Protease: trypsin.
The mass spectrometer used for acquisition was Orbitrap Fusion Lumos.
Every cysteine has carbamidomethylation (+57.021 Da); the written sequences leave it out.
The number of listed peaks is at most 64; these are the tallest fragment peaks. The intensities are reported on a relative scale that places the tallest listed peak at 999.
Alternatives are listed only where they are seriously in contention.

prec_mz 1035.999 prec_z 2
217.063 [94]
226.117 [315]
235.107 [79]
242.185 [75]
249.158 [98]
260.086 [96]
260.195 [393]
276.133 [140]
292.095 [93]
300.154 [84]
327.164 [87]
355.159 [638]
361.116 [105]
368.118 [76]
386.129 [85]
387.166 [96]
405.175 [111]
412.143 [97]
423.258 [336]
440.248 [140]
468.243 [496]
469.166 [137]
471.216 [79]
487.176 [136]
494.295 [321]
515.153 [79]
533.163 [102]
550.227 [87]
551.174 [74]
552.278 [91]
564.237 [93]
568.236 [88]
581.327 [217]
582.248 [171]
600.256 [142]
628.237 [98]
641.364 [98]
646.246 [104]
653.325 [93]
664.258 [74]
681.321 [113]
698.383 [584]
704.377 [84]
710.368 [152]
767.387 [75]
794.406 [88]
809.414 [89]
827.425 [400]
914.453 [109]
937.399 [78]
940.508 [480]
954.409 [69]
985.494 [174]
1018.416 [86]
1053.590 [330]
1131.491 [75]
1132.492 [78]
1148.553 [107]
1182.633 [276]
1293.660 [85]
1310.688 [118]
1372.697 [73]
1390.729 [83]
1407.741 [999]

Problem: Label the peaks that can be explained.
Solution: 260.195 = y2, 423.258 = y3, 494.295 = y4, 641.364 = y5, 698.383 = y6, 827.425 = y7, 940.508 = y8, 1053.590 = y9, 1182.633 = y10, 1310.688 = y11, 1407.741 = y12, 704.377 = y12(2+), 664.258 = b7, 1018.416 = b10, 1131.491 = b11, 242.185 = y2-H2O, 809.414 = y7-H2O, 1293.660 = y11-NH3, 1390.729 = y12-NH3, 355.159 = b4-H2O, 600.256 = b7-CH4SO, 646.246 = b7-H2O, 954.409 = b10-CH4SO, 226.117 = internal PQ, 235.107 = internal AY, 260.086 = internal GN(deam)S, 276.133 = internal GFA, 292.095 = internal GSM(ox), 300.154 = internal IEG, 405.175 = internal EGFA, 468.243 = internal PQEI, 581.327 = internal PQEII, 710.368 = internal PQEIIE, 1132.492 = b11 M+1

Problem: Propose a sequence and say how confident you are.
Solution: IGN(deam)SGSM(ox)PQEIIEGFAYLK, 95%